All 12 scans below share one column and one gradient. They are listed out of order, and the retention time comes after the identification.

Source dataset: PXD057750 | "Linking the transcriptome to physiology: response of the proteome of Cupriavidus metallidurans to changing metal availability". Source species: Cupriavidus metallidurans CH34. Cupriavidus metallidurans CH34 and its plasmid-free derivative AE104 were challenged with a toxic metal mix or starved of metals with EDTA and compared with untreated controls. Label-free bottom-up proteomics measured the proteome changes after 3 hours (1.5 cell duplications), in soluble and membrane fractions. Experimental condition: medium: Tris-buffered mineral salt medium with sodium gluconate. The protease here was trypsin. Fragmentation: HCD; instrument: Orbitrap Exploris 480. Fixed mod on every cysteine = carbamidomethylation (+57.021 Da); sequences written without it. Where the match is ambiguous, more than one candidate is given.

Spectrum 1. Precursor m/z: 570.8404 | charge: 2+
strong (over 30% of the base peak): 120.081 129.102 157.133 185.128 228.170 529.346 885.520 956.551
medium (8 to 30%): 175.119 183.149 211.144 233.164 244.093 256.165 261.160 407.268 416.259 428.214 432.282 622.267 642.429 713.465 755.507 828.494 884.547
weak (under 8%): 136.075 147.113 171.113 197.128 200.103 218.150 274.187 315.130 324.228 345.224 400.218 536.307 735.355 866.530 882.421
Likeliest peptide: ALAGDALLAAVR (very strong)
What each peak is: 157.133 (a2); 956.551 (y10); 185.128 (b2); 228.170 (a3); 885.520 (y9); 529.346 (y5); 713.465 (y7); 642.429 (y6); 256.165 (b3); 175.119 (y1); 416.259 (y4); 828.494 (y8); 244.093 (AGD internal); 428.214 (b5); 315.130 (AGDA internal); 345.224 (y3); 274.187 (y2); 171.113 (AV internal); 400.218 (a5)
RT (min): 94.5

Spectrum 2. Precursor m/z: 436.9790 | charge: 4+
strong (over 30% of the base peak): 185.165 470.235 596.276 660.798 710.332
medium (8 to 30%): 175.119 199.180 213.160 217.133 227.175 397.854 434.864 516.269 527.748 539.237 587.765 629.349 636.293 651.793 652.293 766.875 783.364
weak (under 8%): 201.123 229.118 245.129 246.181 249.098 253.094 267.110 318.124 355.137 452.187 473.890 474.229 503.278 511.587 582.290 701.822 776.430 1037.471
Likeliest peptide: VILVEHDRFPGFCR (very strong)
What each peak is: 185.165 (a2); 660.798 (y10(2+)); 710.332 (y11(2+)); 596.276 (y9(2+)); 470.235 (y7(2+)); 199.180 (IL-CO internal); 636.293 (y5); 397.854 (y9(3+)); 766.875 (y12(2+)); 175.119 (y1); 213.160 (b2); 527.748 (y8(2+)); 217.133 (FP-CO internal); 652.293 (y10-H2O(2+) iso1); 651.793 (y10-H2O(2+)); 227.175 (IL internal); 783.364 (y6); 587.765 (y9-NH3(2+)); 539.237 (y4); 245.129 (FP internal); 474.229 (y11(3+) iso1); 201.123 (VE-CO internal); 473.890 (y11(3+)); 318.124 (y2-NH3); 701.822 (y11-NH3(2+)); 1037.471 (y8-NH3); 511.587 (y12(3+)); 253.094 (HD internal); 249.098 (EH-H2O internal); 267.110 (EH internal); 229.118 (VE internal)
RT (min): 74.0

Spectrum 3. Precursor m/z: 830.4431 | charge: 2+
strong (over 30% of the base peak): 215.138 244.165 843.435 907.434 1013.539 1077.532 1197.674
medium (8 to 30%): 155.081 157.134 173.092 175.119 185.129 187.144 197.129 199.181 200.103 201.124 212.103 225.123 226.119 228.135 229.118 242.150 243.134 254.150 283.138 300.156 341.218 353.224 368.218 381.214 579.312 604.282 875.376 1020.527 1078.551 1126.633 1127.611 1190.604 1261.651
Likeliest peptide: ELGVALGLPPEM(ox)VYR (very strong)
What each peak is: 843.435 (y7-CH4SO); 907.434 (y7); 1013.539 (y9-CH4SO); 215.138 (a2); 1077.532 (y9); 175.119 (y1); 1020.527 (y8); 300.156 (b3); 225.123 (b2-H2O); 228.135 (GVA internal); 1190.604 (y10); 243.134 (b2); 341.218 (LGVA internal); 381.214 (b4-H2O); 1261.651 (y11); 242.150 (ALG internal)
RT (min): 109.0

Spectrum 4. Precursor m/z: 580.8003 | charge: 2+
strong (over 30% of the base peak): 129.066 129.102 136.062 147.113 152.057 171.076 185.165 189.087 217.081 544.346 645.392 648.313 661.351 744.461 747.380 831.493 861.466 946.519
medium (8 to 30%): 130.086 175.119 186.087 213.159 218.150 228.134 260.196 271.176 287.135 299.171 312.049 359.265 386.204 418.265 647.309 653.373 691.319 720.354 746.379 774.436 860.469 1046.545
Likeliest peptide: AGGGGSIGADSIAK (very strong)
What each peak is: 661.351 (y7); 129.066 (b2); 147.113 (y1); 129.102 (y1-H2O); 861.466 (y9); 774.436 (y8); 186.087 (b3); 218.150 (y2); 130.086 (y1-NH3); 418.265 (y4)
Looks chimeric with: LGGAIVSQAGER, charge 2, m/z 579.32; its peaks: 175.119 (y1); 228.134 (b3); 299.171 (b4); 647.309 (y6); 746.379 (y7)
RT (min): 38.1

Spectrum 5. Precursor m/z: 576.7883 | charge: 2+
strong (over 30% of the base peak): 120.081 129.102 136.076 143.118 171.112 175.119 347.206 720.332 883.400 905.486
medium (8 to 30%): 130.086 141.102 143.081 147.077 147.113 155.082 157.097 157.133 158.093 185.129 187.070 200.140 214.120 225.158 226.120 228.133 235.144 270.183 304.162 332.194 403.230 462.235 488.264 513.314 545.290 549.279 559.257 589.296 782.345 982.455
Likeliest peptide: AVVYMADAGGAK (very strong)
What each peak is: 129.102 (y1-H2O); 143.118 (a2); 171.112 (b2); 136.076 (imm. Y); 883.400 (y9); 720.332 (y8); 147.113 (y1); 589.296 (y7); 403.230 (y5); 332.194 (y4); 270.183 (b3); 130.086 (y1-NH3); 200.140 (y2-H2O); 982.455 (y10)
RT (min): 40.8

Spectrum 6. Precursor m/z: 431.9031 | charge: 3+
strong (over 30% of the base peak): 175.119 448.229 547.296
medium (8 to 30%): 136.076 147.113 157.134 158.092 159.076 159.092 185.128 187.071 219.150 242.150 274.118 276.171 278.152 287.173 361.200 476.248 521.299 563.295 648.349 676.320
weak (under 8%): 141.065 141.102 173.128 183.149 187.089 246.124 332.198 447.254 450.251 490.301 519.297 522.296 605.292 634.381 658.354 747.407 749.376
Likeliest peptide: FKIEQTVSWR (very strong)
What each peak is: 448.229 (y3); 175.119 (y1); 547.296 (y4); 158.092 (y1-NH3); 159.092 (imm. W); 361.200 (y2); 274.118 (SW internal); 648.349 (y5); 276.171 (b2); 246.124 (SW-CO internal); 747.407 (b6)
RT (min): 69.6

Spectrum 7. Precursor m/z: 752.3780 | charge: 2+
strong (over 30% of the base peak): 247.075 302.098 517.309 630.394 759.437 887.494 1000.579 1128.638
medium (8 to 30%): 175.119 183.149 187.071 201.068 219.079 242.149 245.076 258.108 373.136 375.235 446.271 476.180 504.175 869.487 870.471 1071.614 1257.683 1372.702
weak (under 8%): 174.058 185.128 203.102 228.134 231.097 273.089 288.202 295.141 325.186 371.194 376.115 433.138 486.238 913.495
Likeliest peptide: MDEGALQELAASIR (very strong)
What each peak is: 887.494 (y8); 1000.579 (y9); 759.437 (y7); 630.394 (y6); 1128.638 (y11); 517.309 (y5); 247.075 (b2); 302.098 (DEG internal); 175.119 (y1); 373.136 (DEGA internal); 1071.614 (y10); 446.271 (y4); 870.471 (y8-NH3); 258.108 (QE internal); 375.235 (y3); 245.076 (DE internal); 1257.683 (y12); 219.079 (a2); 242.149 (LQ internal); 1372.702 (y13); 187.071 (EG internal); 504.175 (b5); 476.180 (a5); 869.487 (y8-H2O); 433.138 (b4); 371.194 (LQE internal); 376.115 (b3); 288.202 (y2); 185.128 (AL internal)
RT (min): 116.2

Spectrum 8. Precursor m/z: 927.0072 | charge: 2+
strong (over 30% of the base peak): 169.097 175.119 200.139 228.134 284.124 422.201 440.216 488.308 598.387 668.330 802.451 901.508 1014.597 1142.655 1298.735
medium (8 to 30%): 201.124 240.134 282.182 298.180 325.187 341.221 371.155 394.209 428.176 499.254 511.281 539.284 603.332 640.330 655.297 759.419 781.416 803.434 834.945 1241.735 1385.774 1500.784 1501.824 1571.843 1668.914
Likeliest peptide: ALPADSGVQLVAQESVIR (very strong)
What each peak is: 1142.655 (y10); 901.508 (y8); 802.451 (y7); 1014.597 (y9); 284.124 (PAD internal); 175.119 (y1); 1298.735 (y12); 1385.774 (y13); 834.945 (y16(2+)); 341.221 (VQL internal); 282.182 (b3); 1500.784 (y14); 371.155 (PADS internal); 1241.735 (y11); 1668.914 (y16); 428.176 (PADSG internal); 1571.843 (y15)
RT (min): 101.0

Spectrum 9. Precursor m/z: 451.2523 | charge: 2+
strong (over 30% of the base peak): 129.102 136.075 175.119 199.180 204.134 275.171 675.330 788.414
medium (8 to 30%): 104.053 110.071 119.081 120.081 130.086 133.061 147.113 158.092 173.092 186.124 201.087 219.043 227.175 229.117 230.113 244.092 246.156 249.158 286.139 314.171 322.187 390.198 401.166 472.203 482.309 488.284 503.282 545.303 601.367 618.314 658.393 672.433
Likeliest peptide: ILGDLDAGK (very strong)
What each peak is: 199.180 (a2); 675.330 (y7); 788.414 (y8); 275.171 (y3); 204.134 (y2); 129.102 (y1-H2O); 147.113 (y1); 503.282 (y5); 390.198 (y4); 227.175 (b2); 130.086 (y1-NH3); 244.092 (DAG internal); 286.139 (LGD internal); 618.314 (y6); 401.166 (GDLD internal); 229.117 (DL internal); 186.124 (y2-H2O)
RT (min): 46.7

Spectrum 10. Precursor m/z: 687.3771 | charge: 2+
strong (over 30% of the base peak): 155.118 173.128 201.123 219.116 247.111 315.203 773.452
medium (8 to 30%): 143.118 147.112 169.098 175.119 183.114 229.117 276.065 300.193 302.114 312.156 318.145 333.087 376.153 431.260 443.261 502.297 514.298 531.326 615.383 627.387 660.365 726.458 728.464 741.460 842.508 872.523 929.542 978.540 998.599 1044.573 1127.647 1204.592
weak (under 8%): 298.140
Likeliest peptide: M(ox)VEGVNILANAVK (very strong)
What each peak is: 219.116 (a2); 247.111 (b2); 1127.647 (y11); 842.508 (y8); 998.599 (y10); 376.153 (b3); 615.383 (y6); 502.297 (y5); 147.112 (y1); 183.114 (b2-CH4SO); 431.260 (y4); 312.156 (b3-CH4SO); 728.464 (y7); 300.193 (y3-NH3)
Looks chimeric with: GLCDGVIEATLAR, charge 2, m/z 687.86; its peaks: 175.119 (y1); 531.326 (y5); 660.365 (y6); 773.452 (y7); 872.523 (y8); 929.542 (y9); 1044.573 (y10); 1204.592 (y11)
RT (min): 91.6

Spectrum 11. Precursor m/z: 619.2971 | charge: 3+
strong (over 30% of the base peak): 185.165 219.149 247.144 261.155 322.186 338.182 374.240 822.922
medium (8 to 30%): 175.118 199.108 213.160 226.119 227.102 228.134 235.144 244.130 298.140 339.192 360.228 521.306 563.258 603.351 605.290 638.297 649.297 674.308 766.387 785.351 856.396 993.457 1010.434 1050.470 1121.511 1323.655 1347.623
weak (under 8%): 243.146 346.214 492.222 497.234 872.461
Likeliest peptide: FVVYPEAGHAFNADYR (very strong)
What each peak is: 247.144 (b2); 219.149 (a2); 338.182 (y2); 674.308 (y12(2+)); 856.396 (y7); 175.118 (y1); 785.351 (y6); 1050.470 (y9); 227.102 (PE internal); 1121.511 (y10); 1347.623 (y12); 638.297 (y5); 298.140 (PEA internal); 993.457 (y8); 563.258 (PEAGHA internal); 199.108 (PE-CO internal); 497.234 (y8(2+)); 492.222 (PEAGH internal); 346.214 (b3)
RT (min): 76.5

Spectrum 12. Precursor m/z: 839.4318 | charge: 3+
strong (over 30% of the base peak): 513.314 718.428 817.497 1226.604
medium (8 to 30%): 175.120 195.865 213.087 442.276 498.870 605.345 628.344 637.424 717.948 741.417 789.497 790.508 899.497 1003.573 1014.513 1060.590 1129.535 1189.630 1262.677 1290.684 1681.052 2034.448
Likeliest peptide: RTYLALVWGETPDDGTIDAPIGR (very strong)
What each peak is: 817.497 (b7); 513.314 (y5); 1226.604 (y12); 718.428 (b6); 628.344 (y6); 1189.630 (b10); 1014.513 (y10); 1290.684 (b11); 442.276 (y4); 899.497 (y9); 1060.590 (b9); 213.087 (PD internal); 1003.573 (b8); 789.497 (a7); 741.417 (y7); 1129.535 (y11); 605.345 (b5); 175.120 (y1)
RT (min): 121.5